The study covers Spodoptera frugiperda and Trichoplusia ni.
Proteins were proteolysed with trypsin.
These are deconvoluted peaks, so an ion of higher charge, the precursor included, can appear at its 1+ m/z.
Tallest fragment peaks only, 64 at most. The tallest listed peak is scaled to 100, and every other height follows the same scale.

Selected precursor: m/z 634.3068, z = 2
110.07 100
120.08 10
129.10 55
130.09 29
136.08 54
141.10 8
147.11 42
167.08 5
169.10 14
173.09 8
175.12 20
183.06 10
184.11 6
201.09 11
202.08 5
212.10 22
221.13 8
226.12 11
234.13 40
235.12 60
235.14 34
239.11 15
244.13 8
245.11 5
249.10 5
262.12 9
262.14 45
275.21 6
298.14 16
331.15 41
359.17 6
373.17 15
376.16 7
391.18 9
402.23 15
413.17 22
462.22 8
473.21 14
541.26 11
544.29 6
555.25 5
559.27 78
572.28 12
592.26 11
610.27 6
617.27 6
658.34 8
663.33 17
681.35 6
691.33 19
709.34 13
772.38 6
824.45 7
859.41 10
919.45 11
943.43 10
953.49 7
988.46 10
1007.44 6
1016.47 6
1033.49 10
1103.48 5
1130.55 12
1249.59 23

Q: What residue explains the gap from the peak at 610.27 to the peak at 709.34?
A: The two peaks differ by 99.07; this matches valine (V), residue mass 99.07.

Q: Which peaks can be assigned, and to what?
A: y1 +K = 147.11; y2 +D = 262.14; y3 +E = 391.18; y4 +A = 462.22; y5 +P = 559.27; y6 +V = 658.34; y7 +N = 772.38; y8 +F = 919.45; y9 +N = 1033.49; y10 +P = 1130.55; b2 +HP = 235.12; b5 +NFN = 610.27; b6 +V = 709.34; y1-H2O = 129.10; y1-NH3 = 130.09; y2-H2O = 244.13; y2-NH3 = 245.11; y3-H2O = 373.17; y5-H2O = 541.26; y9-NH3 = 1016.47; b3-H2O = 331.15; b5-H2O = 592.26; b6-H2O = 691.33; b9-H2O = 988.46; b10-H2O = 1103.48; a6 = 681.35; int(PA-CO) = 141.10; int(PA) = 169.10; int(AE-CO) = 173.09; int(PN-CO) = 184.11; int(AE) = 201.09; int(PN) = 212.10; int(NF) = 262.12; int(PAE) = 298.14; int(PNF) = 359.17; int(NFN) = 376.16; int(PAED) = 413.17; int(PNFN) = 473.21; int(PNFNV) = 572.28; imm. H = 110.07; imm. F = 120.08

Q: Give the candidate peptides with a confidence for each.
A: HPNFNVPAEDK (confidence 0.99)

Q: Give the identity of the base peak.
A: You are looking at imm. H at m/z 110.07, which corresponds to the immonium ion of histidine.

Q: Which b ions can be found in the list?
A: b2, b5 and b6.